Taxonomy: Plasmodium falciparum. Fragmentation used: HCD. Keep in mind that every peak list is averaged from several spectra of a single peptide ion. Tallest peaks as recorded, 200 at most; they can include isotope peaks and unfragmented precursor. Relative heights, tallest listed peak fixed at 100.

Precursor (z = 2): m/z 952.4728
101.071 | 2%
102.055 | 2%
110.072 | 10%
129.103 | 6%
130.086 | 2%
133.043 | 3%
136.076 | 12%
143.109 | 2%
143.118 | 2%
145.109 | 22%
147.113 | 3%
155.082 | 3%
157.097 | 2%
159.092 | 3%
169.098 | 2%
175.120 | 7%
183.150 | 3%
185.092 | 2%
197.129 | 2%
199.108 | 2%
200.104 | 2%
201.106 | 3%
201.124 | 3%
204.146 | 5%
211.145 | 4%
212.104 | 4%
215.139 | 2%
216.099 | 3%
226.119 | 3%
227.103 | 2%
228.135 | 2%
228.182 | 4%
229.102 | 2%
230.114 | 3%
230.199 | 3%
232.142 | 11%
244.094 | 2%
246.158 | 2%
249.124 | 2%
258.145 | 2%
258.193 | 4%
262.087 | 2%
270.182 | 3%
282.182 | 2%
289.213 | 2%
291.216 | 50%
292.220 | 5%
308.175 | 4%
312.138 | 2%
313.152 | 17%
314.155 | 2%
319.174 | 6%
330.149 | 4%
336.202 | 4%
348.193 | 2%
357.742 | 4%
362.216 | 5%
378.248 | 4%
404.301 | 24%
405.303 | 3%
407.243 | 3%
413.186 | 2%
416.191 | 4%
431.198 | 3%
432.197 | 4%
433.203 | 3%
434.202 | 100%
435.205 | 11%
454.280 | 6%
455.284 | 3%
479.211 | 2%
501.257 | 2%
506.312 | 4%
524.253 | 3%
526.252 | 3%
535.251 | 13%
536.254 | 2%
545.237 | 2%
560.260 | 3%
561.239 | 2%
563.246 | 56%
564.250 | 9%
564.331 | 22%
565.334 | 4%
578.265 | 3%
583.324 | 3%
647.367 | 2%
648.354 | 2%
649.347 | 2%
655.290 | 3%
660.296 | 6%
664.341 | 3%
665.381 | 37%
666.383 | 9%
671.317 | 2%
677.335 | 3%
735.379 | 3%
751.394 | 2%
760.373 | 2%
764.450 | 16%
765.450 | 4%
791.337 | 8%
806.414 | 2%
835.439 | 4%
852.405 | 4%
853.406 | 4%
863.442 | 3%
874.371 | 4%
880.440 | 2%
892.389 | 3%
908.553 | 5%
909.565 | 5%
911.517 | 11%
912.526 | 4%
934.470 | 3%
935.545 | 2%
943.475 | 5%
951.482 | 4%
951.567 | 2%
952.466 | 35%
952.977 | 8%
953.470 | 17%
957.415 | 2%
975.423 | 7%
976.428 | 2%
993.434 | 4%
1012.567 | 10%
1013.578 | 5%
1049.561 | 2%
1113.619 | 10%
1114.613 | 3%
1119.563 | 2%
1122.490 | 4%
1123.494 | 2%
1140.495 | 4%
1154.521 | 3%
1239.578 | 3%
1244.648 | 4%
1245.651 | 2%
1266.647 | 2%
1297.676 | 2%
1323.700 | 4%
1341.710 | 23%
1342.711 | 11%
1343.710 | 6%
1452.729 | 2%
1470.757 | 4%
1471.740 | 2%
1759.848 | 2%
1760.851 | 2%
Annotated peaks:
- y1+ +K(itraq4), 291.216
- y2+ +L, 404.301
- y3+ +C(cam), 564.331
- y4+ +T, 665.381
- y5+ +V, 764.450
- y6+ +F, 911.517
- y7+ +T, 1012.567
- y8+ +T, 1113.619
- y9+ +M, 1244.648
- y10+ +P, 1341.710
- y11+ +E, 1470.757
- b1+ +(itraq4)-S, 232.142
- b2+ +S, 319.174
- b3+ +D, 434.202
- b4+ +E, 563.246
- b5+ +P, 660.296
- b6+ +M, 791.337
- b7+ +T, 892.389
- b8+ +T, 993.434
- b9+ +F, 1140.495
- b10+ +V, 1239.578
- y4-H2O+, 647.367
- y4-NH3+, 648.354
- y10-H2O+, 1323.700
- y11-H2O+, 1452.729
- b3-H2O+, 416.191
- b4-H2O+, 545.237
- b7-H2O+, 874.371
- b8-H2O+, 975.423
- b9-H2O+, 1122.490
- a1+, 204.146
- a4+, 535.251
- precursor-H2O++, 943.475
- precursor++, 952.466
- int(EP-CO), 199.108
- int(PM-CO), 201.106
- int(VT), 201.124
- int(EP), 227.103
- int(PM), 229.102
- int(TF), 249.124
- int(TC(cam)), 262.087
- int(PMT-H2O), 312.138
- int(PMT), 330.149
- int(TFV), 348.193
- int(PMTT), 431.198
- int(PMTTF), 578.265
- int(PMTTFV), 677.335
- imm E, 102.055
- imm C(cam), 133.043
- whole tag, 145.109
- y1+ M+1, 292.220
- y2+ M+1, 405.303
- b3+ M+1, 435.205
- a4+ M+1, 536.254
- b4+ M+1, 564.250
- y3+ M+1, 565.334
- y4+ M+1, 666.383
- y5+ M+1, 765.450
- y6+ M+1, 912.526
- precursor++ M+1, 952.977
- precursor++ M+2, 953.470
- b8-H2O+ M+1, 976.428
- y7+ M+1, 1013.578
- y8+ M+1, 1114.613
- b9-H2O+ M+1, 1123.494
- y9+ M+1, 1245.651
- y10+ M+1, 1342.711
- y10+ M+2, 1343.710
- y11+ M+1, 1471.740
Leading candidate: (itraq4)-SSDEPMTTFVTC(cam)LK(itraq4) (confident, 99%)
Mods: an iTRAQ 4-plex tag on the N-terminus, carbamidomethylation on C12 and an iTRAQ 4-plex tag on K14 | Calculated monoisotopic mass: 1902.9311 Da